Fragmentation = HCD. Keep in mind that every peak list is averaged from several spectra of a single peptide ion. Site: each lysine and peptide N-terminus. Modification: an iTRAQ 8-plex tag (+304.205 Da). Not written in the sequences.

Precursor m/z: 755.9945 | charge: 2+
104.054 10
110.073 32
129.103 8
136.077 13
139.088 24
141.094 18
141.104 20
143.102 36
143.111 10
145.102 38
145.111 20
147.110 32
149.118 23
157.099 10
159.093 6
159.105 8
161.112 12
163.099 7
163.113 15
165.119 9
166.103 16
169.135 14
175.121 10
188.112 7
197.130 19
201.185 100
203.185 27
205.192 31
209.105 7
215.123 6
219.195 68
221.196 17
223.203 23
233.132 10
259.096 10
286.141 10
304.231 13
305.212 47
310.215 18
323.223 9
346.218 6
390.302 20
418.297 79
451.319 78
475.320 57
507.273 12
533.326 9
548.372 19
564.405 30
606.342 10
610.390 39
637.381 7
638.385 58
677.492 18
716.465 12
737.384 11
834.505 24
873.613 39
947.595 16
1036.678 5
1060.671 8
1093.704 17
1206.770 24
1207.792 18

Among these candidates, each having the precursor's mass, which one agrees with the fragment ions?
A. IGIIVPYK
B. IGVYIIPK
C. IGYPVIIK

C fits best. Series b and y, matched ions: 6 for A, 7 for B and 12 for C.

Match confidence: 99%
Peak labels:
m/z 418.297: b1+
m/z 451.319: y1+
m/z 638.385: b3+
m/z 475.320: b2+
m/z 305.212: tag ion
m/z 610.390: a3+
m/z 873.613: y5+
m/z 564.405: y2+
m/z 834.505: b5+
m/z 390.302: a1+
m/z 310.215: int. PVI
m/z 677.492: y3+
m/z 1093.704: y7+
m/z 947.595: b6+
m/z 136.077: immonium Y
m/z 1060.671: b7+
m/z 1036.678: y6+